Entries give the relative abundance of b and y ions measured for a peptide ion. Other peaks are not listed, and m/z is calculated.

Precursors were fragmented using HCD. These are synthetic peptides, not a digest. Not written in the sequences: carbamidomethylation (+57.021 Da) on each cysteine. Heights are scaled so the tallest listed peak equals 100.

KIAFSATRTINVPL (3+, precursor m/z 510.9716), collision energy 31
132.102	7	y1
229.155	100	y2
242.186	3	b2
313.223	2	b3
328.223	2	y3
460.292	1	b4
536.311	1	y10++
545.324	5	b10++
547.324	2	b5
602.346	70	b11++
609.846	2	y11++
651.880	40	b12++
1203.684	5	b11

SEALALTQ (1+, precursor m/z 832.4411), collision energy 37
147.076	19	y1
217.082	52	b2
248.124	25	y2
288.119	100	b3
361.208	1	y3
401.203	19	b4
432.245	1	y4
472.240	11	b5
585.324	1	b6

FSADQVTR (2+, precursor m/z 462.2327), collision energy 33
175.119	38	y1
235.108	32	b2
276.167	16	y2
375.235	14	y3
503.294	49	y4
618.321	52	y5
689.358	90	y6
776.390	100	y7

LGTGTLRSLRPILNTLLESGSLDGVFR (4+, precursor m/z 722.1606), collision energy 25
171.113	8	b2
175.119	11	y1
322.187	7	y2
478.277	26	y4
531.986	14	b15+++
590.304	6	y11++
593.304	53	y5
706.388	17	y6
746.952	15	b14++
793.420	25	y7
797.475	58	b15++
850.442	62	y8
854.017	100	b16++
855.485	15	b25+++
867.475	14	y16++
904.508	6	b26+++
910.559	47	b17++
937.474	33	y9
975.081	49	b18++
1047.108	10	b20++
1066.516	23	y10
1090.624	14	b21++
1179.600	8	y11

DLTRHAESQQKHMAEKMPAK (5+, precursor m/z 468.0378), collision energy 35
147.113	79	y1
158.105	21	y3++
218.150	36	y2
223.625	4	y4++
229.118	8	b2
287.673	2	y5++
312.167	18	b5++
315.203	100	y3
347.685	14	b6++
348.177	5	y9+++
387.713	2	y7++
412.206	18	b7++
432.221	1	b11+++
433.562	3	y11+++
446.243	23	y4
453.233	6	y8++
455.723	8	b8++
477.908	8	b12+++
486.267	12	b4
505.259	6	y13+++
519.752	9	b9++
521.588	5	b13+++
521.762	10	y9++
545.267	15	b14+++
548.273	5	y14+++
574.338	3	y5
583.781	8	b10++
588.281	11	b15+++
623.326	13	b5
630.979	9	b16+++
647.829	4	b11++
674.660	2	b17+++
694.363	6	b6
703.354	5	y18+++
716.358	3	b12++
774.418	4	y7
817.397	4	b14++
823.406	4	b7
881.918	9	b15++
905.458	2	y8

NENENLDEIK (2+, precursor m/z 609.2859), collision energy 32
147.113	42	y1
244.093	79	b2
260.197	39	y2
358.136	14	b3
389.239	19	y3
487.178	7	b4
487.743	1	y8++
504.266	49	y4
617.350	31	y5
731.393	49	y6
860.436	42	y7
974.479	100	y8
1103.521	5	y9

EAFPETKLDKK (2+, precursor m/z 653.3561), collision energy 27
147.113	11	y1
201.087	36	b2
275.208	29	y2
348.155	12	b3
390.235	3	y3
479.782	54	y8++
503.319	3	y4
553.316	42	y9++
580.303	1	b10++
588.835	7	y10++
631.414	3	y5
732.461	8	y6
803.393	1	b7
861.504	7	y7
916.477	3	b8
958.557	100	y8
1031.504	24	b9
1105.625	7	y9
1159.599	7	b10